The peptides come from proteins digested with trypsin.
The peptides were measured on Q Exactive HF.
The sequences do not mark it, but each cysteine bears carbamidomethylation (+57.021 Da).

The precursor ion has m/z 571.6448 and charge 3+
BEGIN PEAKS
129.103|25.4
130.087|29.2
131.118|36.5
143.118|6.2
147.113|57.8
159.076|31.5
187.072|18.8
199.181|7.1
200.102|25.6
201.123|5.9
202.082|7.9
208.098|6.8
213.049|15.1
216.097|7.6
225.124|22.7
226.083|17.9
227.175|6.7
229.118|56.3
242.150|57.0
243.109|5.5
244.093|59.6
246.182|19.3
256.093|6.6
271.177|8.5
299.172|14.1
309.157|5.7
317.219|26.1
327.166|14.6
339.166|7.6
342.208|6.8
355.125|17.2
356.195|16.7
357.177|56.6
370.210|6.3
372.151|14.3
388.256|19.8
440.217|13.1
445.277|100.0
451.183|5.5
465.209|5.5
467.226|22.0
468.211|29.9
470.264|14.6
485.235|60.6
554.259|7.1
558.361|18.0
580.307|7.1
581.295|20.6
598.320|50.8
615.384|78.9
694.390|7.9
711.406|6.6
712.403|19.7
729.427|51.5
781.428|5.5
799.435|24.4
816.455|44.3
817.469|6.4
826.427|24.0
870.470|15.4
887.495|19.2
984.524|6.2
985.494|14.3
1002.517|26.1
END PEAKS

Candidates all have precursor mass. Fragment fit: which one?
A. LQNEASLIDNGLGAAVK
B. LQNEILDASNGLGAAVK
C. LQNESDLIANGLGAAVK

B.

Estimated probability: 99%
Fragment annotation:
147.113: y1
246.182: y2
317.219: y3
388.256: y4
445.277: y5
558.361: y6
615.384: y7
729.427: y8
816.455: y9
887.495: y10
1002.517: y11
242.150: b2
356.195: b3
485.235: b4
598.320: b5
711.406: b6
826.427: b7
129.103: y1-H2O
130.087: y1-NH3
712.403: y8-NH3
799.435: y9-NH3
870.470: y10-NH3
985.494: y11-NH3
225.124: b2-NH3
339.166: b3-NH3
467.226: b4-H2O
468.211: b4-NH3
580.307: b5-H2O
581.295: b5-NH3
159.076: internal AS
187.072: internal DA
199.181: internal IL-CO
200.102: internal GAA
201.123: internal LD-CO
202.082: internal SN
216.097: internal NE-CO
226.083: internal NE-H2O
227.175: internal IL
229.118: internal LD
243.109: internal QN
244.093: internal NE
299.172: internal GLGA
357.177: internal NEI
372.151: internal QNE
470.264: internal NEIL